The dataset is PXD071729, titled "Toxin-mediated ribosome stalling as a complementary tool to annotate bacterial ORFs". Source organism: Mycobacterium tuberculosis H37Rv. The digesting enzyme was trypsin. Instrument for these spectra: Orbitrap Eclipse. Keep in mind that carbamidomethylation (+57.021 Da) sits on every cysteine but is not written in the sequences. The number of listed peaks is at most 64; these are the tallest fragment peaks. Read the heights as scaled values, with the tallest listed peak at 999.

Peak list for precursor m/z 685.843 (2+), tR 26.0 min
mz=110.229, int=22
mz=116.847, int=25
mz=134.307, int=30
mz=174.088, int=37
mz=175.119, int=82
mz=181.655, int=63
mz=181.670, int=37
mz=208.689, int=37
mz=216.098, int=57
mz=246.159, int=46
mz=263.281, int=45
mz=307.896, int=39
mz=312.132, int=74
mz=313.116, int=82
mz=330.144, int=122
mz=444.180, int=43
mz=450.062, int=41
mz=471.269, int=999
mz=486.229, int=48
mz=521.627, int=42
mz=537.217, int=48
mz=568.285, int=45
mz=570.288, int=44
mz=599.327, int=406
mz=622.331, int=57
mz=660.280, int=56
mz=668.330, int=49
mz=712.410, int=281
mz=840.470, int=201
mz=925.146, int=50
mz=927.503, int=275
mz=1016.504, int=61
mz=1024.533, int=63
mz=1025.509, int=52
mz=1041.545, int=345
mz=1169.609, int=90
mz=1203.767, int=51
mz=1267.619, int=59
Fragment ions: 175.12 y(1) +R; 246.16 y(2) +A; 471.27 y(4) +PQ; 599.33 y(5) +Q; 712.41 y(6) +I; 840.47 y(7) +Q; 927.50 y(8) +S; 1041.55 y(9) +N; 1169.61 y(10) +Q; 330.14 b(3) +NSQ; 444.18 b(4) +N; 312.13 b(3)-H2O; 313.12 b(3)-NH3; 174.09 a(2); 216.10 internal SQ
Best candidate: NSQNSQIQPQAR (99%)
Mods: none
Elemental formula: C54H91N21O21
Calculated monoisotopic mass: 1369.6698 Da
Protein: ATP-dependent Clp protease proteolytic subunit 2 (clpP2, P9WPC3)
Observed mass: 1369.671 Da